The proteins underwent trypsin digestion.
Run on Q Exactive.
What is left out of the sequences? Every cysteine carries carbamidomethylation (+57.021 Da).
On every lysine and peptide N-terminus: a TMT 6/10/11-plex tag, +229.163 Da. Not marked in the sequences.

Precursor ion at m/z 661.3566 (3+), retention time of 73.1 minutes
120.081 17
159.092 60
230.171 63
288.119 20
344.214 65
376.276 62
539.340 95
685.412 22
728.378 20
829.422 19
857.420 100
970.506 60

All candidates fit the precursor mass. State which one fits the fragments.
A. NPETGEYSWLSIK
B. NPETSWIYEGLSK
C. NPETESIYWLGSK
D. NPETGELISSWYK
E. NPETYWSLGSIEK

D, namely NPETGELISSWYK. Matched b and y ions: 4 for A, 2 for B, 2 for C, 6 for D and 2 for E.

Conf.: 99%
Ion assignments: 159.09 Imm-W, 230.17 whole tag, 288.12 int. ETG, 344.21 b1, 376.28 y1, 539.34 y2, 728.38 b5, 829.42 a6, 857.42 b6, 970.51 b7